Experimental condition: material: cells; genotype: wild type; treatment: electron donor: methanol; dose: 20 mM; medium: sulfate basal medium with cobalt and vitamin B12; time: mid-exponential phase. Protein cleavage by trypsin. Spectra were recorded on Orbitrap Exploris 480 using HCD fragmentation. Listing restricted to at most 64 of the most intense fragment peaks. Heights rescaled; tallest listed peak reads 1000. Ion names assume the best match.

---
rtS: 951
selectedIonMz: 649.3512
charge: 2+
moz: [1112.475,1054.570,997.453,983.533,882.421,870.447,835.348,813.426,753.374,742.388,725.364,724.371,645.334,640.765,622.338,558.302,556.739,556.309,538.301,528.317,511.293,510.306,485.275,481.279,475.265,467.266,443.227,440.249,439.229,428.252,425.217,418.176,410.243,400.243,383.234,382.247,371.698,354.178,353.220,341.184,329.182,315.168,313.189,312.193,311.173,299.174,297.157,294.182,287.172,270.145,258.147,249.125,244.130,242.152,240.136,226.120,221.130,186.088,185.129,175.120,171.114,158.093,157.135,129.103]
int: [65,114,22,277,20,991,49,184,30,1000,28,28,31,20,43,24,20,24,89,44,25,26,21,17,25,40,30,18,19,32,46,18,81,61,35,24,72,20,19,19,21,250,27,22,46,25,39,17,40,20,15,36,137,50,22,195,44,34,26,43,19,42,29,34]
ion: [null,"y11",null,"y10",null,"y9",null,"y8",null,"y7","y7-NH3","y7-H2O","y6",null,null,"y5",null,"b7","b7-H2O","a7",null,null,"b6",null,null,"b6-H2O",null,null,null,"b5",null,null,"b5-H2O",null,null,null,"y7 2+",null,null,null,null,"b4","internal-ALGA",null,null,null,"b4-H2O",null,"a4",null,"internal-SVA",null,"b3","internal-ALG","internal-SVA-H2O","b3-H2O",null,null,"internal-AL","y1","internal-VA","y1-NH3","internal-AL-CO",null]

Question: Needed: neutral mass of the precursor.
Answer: Taking the proton mass 1.00728 off the m/z and then multiplying by 2 gives 1296.688 Da.

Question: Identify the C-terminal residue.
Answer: The residue is arginine (R).

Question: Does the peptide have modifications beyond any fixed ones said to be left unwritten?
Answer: None.

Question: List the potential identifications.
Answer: GSVALGAPSGTPQR
Estimated probability: 99%

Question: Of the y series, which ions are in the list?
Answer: y1, y5, y6, y7, y8, y9, y10 and y11.